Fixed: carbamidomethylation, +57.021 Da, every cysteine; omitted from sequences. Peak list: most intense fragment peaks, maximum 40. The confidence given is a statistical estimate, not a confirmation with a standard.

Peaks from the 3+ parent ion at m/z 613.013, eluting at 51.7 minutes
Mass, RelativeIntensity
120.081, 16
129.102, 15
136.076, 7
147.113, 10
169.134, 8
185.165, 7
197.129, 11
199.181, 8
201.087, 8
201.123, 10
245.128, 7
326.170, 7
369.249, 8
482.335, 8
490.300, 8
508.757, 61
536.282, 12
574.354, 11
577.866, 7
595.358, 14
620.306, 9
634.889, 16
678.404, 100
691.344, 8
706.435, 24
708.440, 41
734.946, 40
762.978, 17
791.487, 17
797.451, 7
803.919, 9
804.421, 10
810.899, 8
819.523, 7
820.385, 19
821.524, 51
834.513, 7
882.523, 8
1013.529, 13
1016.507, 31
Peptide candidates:
1. RLDPLLLPVEAAICEK | strong
Explained intensity: 39%
Bonds covered: 7 of 15
Observed mass: 1836.017 Da
Peak identities: 129.102 (y1-H2O), 147.113 (y1), 326.170 (int(LDP)), 508.757 (y9++), 595.358 (b5), 620.306 (y5), 691.344 (y6), 708.440 (b6), 820.385 (y7), 821.524 (b7), 1016.507 (y9)

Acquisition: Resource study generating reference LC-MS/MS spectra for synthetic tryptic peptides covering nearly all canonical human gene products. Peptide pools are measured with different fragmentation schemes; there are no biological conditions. Recorded for this sample: run type: standard. Tandem mass spectra were obtained by HCD. These are synthetic peptides, not a digest.